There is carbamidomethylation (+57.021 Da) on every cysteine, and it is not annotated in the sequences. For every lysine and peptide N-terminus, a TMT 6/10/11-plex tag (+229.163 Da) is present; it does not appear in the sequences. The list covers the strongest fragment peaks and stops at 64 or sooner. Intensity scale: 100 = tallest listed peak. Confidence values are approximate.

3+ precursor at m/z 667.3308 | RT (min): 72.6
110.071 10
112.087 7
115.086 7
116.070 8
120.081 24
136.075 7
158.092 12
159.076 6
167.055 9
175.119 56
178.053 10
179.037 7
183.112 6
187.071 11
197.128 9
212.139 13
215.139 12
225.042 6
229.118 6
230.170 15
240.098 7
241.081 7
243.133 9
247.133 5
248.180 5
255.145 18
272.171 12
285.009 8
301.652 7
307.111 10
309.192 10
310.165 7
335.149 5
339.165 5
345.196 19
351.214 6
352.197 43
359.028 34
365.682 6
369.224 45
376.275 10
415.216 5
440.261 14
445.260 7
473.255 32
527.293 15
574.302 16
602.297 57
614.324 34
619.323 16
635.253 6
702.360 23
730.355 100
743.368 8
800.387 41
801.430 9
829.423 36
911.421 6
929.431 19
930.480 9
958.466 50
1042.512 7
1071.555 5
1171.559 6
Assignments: 730.355 b4 | 602.297 b3 | 175.119 y1 | 958.466 b6 | 369.224 y3 | 352.197 y3-NH3 | 800.387 y8 | 829.423 b5 | 614.324 y6 | 473.255 b2 | 702.360 a4 | 929.431 y9 | 345.196 b1 | 255.145 y2-NH3 | 574.302 a3 | 527.293 y5 | 230.170 cleaved tag | 440.261 y4 | 158.092 y1-NH3 | 215.139 internal-EL-CO | 272.171 y2 | 187.071 internal-EG | 243.133 internal-EL | 801.430 a5 | 743.368 y7 | 1042.512 y10 | 112.087 imm(R-NH3) | 445.260 a2 | 229.118 internal-VE | 1171.559 y11 | 159.076 internal-SA | 351.214 y3-H2O | 911.421 y9-H2O | 1071.555 b7
First choice: DQEQVELEGESSAPPR - confident
Modified residues: only the fixed ones
Error: +0.4 ppm
Explained intensity: 73%
Bonds covered: 15 of 15
Organism: Homo sapiens
Observed mass: 1998.971 Da
Residues the ladder does not order: none

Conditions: Source organism: Homo sapiens. Experimental condition: strain: KKU-055; material: biliary tract cancer cells; extract: whole proteome. Digestion was done with trypsin. Note that the instrument was Q Exactive.